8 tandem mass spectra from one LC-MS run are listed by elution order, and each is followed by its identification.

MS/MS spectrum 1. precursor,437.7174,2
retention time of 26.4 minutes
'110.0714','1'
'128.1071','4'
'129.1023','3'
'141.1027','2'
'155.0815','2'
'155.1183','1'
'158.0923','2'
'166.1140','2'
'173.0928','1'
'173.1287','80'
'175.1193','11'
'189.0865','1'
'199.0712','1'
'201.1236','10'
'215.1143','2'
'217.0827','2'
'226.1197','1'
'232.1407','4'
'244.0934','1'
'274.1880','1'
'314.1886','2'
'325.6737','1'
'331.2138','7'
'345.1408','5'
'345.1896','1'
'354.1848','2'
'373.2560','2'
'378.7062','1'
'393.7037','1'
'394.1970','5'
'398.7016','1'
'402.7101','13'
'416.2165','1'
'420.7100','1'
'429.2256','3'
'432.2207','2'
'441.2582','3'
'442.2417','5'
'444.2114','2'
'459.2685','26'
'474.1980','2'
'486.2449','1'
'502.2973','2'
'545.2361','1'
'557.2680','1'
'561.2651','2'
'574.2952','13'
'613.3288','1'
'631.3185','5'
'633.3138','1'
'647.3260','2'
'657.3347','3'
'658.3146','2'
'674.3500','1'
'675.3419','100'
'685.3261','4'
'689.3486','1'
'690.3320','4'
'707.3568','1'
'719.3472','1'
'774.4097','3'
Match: EALEAGER 0.85
Order not fixed by the main ion series: E1-A2, A5-E7
Assigned peaks:
158.0923: y1-NH3+
173.0928: a2+
175.1193: y1+
432.2207: y4+
561.2651: y5+
674.3500: y6+
Probably co-isolated: TVTDQVGR (2+), giving b2+ 201.1236, y2+ 232.1407, y4+ 459.2685, y5+ 574.2952, y6+ 675.3419, y7+ 774.4097

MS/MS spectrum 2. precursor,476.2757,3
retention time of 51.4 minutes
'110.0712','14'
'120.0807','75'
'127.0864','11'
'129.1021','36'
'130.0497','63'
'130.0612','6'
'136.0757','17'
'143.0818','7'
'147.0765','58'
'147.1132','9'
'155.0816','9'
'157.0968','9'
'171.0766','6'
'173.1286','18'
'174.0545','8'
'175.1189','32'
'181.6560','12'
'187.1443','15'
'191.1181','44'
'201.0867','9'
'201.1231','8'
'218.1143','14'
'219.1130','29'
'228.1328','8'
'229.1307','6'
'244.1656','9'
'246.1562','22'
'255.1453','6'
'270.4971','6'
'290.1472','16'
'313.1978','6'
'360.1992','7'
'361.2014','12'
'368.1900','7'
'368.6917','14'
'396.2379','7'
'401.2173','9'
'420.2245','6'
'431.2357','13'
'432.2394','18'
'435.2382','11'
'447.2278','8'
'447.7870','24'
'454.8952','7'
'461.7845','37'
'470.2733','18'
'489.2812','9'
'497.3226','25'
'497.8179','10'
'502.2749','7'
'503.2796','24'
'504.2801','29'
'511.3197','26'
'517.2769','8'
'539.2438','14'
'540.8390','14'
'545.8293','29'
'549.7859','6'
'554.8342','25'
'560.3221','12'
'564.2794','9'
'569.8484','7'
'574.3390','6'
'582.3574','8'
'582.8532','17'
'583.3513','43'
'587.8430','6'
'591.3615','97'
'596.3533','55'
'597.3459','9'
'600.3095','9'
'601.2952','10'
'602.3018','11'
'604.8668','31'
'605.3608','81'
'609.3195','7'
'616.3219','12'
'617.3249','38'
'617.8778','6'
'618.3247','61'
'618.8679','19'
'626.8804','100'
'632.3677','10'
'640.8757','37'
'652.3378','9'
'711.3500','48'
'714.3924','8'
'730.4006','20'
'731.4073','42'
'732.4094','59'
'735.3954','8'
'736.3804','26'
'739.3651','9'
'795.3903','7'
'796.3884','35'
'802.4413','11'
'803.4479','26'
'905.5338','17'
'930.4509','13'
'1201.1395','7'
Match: RGVGVRPSLVSTAQ 0.99
Order not fixed by the main ion series: R1-V3, G4-R6, P7-L9
Assigned peaks:
130.0497: y1-NH3+
147.0765: y1+
201.0867: y2-NH3+
218.1143: y2+
313.1978: b3+
396.2379: b8-H2O++
461.7845: b9++
470.2733: p-H2O+++
511.3197: b10++
545.8293: b11-H2O++
554.8342: b11++
596.3533: b12-H2O++
605.3608: b12++
632.3677: b13-NH3++
640.8757: b13++
802.4413: y8+
905.5338: b9-NH3+

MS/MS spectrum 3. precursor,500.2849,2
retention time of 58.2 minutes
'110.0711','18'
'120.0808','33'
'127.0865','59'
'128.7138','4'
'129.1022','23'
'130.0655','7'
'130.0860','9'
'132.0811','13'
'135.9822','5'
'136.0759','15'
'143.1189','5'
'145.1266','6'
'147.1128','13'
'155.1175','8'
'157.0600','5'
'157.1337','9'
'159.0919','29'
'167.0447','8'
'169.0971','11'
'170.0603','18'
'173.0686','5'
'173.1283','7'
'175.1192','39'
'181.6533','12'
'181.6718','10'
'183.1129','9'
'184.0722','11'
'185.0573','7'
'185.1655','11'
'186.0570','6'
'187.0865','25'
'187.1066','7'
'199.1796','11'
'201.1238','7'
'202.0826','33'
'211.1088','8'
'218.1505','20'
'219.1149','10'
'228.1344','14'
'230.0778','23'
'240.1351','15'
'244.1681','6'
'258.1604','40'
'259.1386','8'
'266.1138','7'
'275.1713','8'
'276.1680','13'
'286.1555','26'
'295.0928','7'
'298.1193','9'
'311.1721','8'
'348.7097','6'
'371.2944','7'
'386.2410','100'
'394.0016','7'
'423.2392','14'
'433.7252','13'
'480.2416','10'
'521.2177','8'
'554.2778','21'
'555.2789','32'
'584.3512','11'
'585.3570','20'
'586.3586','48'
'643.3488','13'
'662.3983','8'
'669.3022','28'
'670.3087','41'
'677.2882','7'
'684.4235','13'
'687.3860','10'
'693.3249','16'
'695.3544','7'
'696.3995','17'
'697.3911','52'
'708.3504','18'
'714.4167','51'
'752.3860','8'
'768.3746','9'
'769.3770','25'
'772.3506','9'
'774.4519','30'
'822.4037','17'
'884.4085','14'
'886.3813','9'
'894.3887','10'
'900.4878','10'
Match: VWQSLPAAK 0.99
Order not fixed by the main ion series: S4-L5, P6-A7
Assigned peaks:
129.1022: y1-H2O+
130.0860: y1-NH3+
147.1128: y1+
159.0919: immonium W
201.1238: y2-NH3+
218.1505: y2+
240.1351: int(PAA)
258.1604: a2+
286.1555: b2+
348.7097: y7-H2O++
386.2410: y4+
586.3586: y6+
696.3995: y7-H2O+
697.3911: y7-NH3+
714.4167: y7+
900.4878: y8+
Probably co-isolated: NDVDMFTR (2+), giving y1+ 175.1192, b2+ 230.0778, y2+ 276.1680, y3+ 423.2392, y4+ 554.2778, y5+ 669.3022, y6+ 768.3746

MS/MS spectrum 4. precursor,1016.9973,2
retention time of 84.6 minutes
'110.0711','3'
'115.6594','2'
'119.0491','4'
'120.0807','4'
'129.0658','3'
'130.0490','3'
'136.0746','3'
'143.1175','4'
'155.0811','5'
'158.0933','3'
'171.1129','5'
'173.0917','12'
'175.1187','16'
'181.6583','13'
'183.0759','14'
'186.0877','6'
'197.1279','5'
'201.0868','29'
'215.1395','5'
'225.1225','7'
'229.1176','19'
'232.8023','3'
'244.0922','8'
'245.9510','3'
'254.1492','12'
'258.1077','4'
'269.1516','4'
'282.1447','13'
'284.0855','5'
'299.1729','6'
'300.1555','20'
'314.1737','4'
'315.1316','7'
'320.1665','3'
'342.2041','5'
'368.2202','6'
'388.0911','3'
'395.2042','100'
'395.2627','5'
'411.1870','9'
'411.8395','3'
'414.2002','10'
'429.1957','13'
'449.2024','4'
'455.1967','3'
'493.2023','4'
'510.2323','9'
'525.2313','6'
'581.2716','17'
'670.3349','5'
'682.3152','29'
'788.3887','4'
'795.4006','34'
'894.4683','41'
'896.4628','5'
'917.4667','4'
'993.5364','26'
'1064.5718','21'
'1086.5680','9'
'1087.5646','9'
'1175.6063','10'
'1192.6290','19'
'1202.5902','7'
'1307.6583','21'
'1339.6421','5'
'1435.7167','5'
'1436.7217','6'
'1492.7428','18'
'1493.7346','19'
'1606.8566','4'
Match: TAFEFVHDGLGAQSGIGGGGR 0.90
Order not fixed by the main ion series: T1-A2, F3-E4, F5-D8, G9-A12, Q13-G20
Assigned peaks:
110.0711: immonium H
120.0807: immonium F
155.0811: b2-H2O+
158.0933: y1-NH3+
173.0917: b2+
175.1187: y1+
449.2024: b4+
788.3887: y9+
1086.5680: y13+
1087.5646: y13+ 13C
Probably co-isolated: EAVELGQDQAVVITADGYR (2+), giving b2+ 201.0868, b3+ 300.1555, y3+ 395.2042, b4+ 429.1957, y4+ 510.2323, y6+ 682.3152, y7+ 795.4006, y8+ 894.4683, y9+ 993.5364, y10+ 1064.5718, y11+ 1192.6290, y12+ 1307.6583, y13+ 1435.7167, y14+ 1492.7428

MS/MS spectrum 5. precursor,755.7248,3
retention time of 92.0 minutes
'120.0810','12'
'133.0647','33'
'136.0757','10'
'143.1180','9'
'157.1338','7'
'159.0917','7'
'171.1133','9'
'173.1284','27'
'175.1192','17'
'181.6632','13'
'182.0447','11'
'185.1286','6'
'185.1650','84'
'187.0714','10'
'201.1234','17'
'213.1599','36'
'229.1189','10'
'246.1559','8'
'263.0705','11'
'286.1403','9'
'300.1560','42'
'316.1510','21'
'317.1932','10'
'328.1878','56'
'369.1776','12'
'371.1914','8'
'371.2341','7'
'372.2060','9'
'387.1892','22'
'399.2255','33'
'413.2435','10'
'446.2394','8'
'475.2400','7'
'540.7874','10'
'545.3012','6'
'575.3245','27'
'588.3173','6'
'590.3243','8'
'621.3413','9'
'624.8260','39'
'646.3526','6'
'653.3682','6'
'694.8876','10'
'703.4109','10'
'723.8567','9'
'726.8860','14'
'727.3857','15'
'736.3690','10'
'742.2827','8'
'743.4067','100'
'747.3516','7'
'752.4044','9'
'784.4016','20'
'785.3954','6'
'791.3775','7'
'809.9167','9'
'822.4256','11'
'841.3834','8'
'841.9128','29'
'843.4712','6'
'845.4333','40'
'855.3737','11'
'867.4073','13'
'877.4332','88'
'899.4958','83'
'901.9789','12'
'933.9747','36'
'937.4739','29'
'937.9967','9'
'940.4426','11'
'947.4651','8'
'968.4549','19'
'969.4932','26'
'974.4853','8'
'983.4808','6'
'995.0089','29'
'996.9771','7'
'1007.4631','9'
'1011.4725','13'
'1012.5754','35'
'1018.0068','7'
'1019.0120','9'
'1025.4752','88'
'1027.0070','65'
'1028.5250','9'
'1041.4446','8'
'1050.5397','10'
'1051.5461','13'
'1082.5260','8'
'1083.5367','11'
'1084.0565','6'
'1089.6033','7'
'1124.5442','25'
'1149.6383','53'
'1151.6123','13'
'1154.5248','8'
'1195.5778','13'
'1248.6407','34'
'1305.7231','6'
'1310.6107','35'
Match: VLDALADDM[Oxidation]GVHLGVPTVEAAR 0.99
Order not fixed by the main ion series: V1-L2, G10-V11, G14-V15
Assigned peaks:
143.1180: int(LG-CO)
157.1338: int(AL-CO)
171.1133: int(LG)
173.1284: int(TV-CO)
175.1192: y1+
185.1286: int(AL)
185.1650: a2+
187.0714: int(DA)
201.1234: int(TV)
213.1599: b2+
229.1189: int(LD)
246.1559: y2+
263.0705: int(DM[Oxidation])
300.1560: int(LDA)
317.1932: y3+
328.1878: b3+
371.1914: int(DALA)
372.2060: y7++
399.2255: b4+
413.2435: int(LDAL)
446.2394: y4+
545.3012: y5+
575.3245: y11++
646.3526: y6+
653.3682: y13++
694.8876: y14-CH4SO++
726.8860: y14++
727.3857: y14++ 13C
743.4067: y7+
752.4044: y15-CH4SO++
784.4016: y15++
809.9167: y16-CH4SO++
841.9128: y16++
845.4333: y17-CH4SO++
877.4332: y17++
899.4958: y9+
901.9789: y18-CH4SO++
933.9747: y18++
969.4932: y19++
995.0089: y20-CH4SO++
1012.5754: y10+
1018.0068: y20-H2O++
1027.0070: y20++
1149.6383: y11+
1305.7231: y13+

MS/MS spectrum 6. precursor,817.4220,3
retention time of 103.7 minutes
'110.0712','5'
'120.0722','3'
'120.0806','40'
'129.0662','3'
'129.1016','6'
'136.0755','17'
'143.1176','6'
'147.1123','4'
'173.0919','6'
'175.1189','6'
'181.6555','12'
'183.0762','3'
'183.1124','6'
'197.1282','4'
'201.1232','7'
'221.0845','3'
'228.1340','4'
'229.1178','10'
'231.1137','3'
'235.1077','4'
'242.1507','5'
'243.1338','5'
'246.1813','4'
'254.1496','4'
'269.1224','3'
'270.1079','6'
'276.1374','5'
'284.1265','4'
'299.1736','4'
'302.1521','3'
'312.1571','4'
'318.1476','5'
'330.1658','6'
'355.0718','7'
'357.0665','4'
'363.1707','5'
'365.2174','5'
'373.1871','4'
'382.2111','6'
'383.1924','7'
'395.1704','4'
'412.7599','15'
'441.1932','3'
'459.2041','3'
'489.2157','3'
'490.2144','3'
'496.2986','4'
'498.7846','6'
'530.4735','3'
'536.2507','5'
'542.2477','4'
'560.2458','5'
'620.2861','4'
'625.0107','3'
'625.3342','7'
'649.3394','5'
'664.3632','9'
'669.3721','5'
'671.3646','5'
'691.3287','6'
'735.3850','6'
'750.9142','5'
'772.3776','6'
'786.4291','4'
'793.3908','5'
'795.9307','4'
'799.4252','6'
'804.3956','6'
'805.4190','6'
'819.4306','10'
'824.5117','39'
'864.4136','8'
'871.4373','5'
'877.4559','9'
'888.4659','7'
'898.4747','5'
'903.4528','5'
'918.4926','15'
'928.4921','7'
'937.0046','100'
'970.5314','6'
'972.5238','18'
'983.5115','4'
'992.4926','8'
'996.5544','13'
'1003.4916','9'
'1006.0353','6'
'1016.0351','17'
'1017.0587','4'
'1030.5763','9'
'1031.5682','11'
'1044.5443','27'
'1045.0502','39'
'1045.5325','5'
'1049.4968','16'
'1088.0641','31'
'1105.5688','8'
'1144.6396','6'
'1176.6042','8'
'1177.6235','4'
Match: AGFSGSAPGFAYLIDGDPSLRVPR 0.99
Order not fixed by the main ion series: A1-G2, G9-F10, L13-D15, G16-D17, P18-P23
Assigned peaks:
120.0806: immonium F
129.0662: b2+
136.0755: immonium Y
175.1189: y1+
183.1124: int(SL-H2O)
197.1282: int(VP)
201.1232: int(SL)
229.1178: int(ID)
235.1077: int(FS)
270.1079: int(GDP)
276.1374: b3+
302.1521: int(PGF)
363.1707: b4+
373.1871: int(APGF)
412.7599: y7++
489.2157: b6-H2O+
498.7846: y9++
536.2507: int(PGFAY)
560.2458: b7-H2O+
649.3394: int(PGFAYL)
669.3721: y12++
750.9142: y13++
786.4291: y14++
824.5117: y7+
888.4659: y16++
928.4921: y17-NH3++
937.0046: y17++
972.5238: y18++
996.5544: y9+
1016.0351: y19++
1044.5443: y20++
1045.0502: y20++ 13C
1088.0641: y21++

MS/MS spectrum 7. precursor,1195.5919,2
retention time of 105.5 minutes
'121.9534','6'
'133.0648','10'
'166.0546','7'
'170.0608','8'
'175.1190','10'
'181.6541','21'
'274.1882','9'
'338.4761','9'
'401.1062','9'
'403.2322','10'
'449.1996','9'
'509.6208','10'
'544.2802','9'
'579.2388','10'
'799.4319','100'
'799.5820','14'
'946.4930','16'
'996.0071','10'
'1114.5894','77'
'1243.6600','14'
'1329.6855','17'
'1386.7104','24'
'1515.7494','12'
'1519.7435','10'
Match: TAIEFWQQGSQPAFPGLEEVR 0.90
Order not fixed by the main ion series: T1-Q8, S10-Q11, P12-A13, P15-E18
Assigned peaks:
175.1190: y1+
274.1882: y2+
403.2322: y3+
544.2802: b5-H2O+
799.4319: y7+
946.4930: y8+
1114.5894: y10+
1329.6855: y12+
1386.7104: y13+

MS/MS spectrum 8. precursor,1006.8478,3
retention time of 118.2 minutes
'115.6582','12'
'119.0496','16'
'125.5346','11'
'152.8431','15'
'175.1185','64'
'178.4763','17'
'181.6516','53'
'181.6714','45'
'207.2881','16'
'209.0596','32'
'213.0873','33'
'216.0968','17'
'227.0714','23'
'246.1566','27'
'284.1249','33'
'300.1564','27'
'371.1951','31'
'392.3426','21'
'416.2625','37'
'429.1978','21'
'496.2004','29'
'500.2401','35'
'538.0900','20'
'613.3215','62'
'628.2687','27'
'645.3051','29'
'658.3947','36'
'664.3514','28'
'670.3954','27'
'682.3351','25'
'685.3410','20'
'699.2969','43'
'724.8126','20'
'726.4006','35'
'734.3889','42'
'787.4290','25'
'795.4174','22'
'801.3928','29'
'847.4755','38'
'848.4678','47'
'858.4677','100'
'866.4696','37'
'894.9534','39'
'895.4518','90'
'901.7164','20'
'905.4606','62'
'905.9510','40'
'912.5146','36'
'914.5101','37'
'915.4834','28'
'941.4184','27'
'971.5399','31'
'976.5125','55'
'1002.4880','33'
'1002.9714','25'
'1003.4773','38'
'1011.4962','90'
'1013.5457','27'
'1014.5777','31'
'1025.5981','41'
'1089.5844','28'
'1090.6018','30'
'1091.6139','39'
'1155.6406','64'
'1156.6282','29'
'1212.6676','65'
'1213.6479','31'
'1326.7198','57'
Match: AEIDALLASLPDPADAENGPSLAELEGIAR 0.99
Order not fixed by the main ion series: A1-D4, A8-L10, P11-D12, P13-E17, P20-S21, L25-E26, G27-I28
Assigned peaks:
175.1185: y1+
246.1566: y2+
284.1249: int(DPA)
300.1564: int(IDA)
371.1951: int(EGIA)
416.2625: y4+
429.1978: b4+
500.2401: b5+
613.3215: b6+
658.3947: y6+
726.4006: b7+
787.4290: y7+
858.4677: y8+
866.4696: b9-H2O+
905.4606: y18++
971.5399: y9+
1002.4880: y20-H2O++
1002.9714: y20-NH3++
1003.4773: y20-NH3++ 13C
1011.4962: y20++
1155.6406: y11+
1212.6676: y12+
1326.7198: y13+

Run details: Sample: Mycobacterium tuberculosis H37Rv. The study uses induction of the ribosome-stalling toxin VapC4 in Mycobacterium tuberculosis to find newly synthesized proteins and help annotate open reading frames. A vapC4 expression plasmid was induced (or not) with anhydrotetracycline in a parental strain and a vapBC4 deletion strain, and nascent proteins were labelled and enriched. Enzyme: trypsin. Data acquired on Orbitrap Eclipse.